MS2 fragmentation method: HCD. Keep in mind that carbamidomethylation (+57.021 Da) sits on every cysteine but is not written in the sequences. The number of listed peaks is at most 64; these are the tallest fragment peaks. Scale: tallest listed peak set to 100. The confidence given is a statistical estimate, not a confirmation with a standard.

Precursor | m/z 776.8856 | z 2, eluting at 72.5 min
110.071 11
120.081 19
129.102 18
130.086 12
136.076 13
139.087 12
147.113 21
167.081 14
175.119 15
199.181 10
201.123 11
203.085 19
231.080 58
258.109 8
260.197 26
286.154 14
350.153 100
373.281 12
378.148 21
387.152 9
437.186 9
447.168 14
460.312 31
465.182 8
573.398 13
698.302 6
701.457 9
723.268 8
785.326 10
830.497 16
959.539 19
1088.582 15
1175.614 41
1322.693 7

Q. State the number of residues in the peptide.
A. The peptide is 13 residues long.

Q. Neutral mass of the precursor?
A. It comes to 1551.757 Da, via (m/z − 1.00728) × 2.

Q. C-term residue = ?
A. Lysine (K)

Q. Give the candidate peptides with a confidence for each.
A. (+42.01)-MGFSEEEQLSILK
Probability correct: 99%

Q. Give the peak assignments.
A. 120.081 is Imm-F, 129.102 is y1-H2O, 130.086 is y1-NH3, 147.113 is y1, 201.123 is internal LS, 203.085 is a2, 231.080 is b2, 258.109 is internal EQ, 260.197 is y2, 350.153 is a3, 373.281 is y3, 378.148 is b3, 387.152 is internal EEQ, 437.186 is a4, 447.168 is b4-H2O, 460.312 is y4, 465.182 is b4, 573.398 is y5, 701.457 is y6, 723.268 is b6, 830.497 is y7, 959.539 is y8, 1088.582 is y9, 1175.614 is y10, 1322.693 is y11

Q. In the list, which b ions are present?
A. b2, b3, b4 and b6.

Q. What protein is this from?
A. Myosin-11 (MYH11, P35749), residues 336 to 348.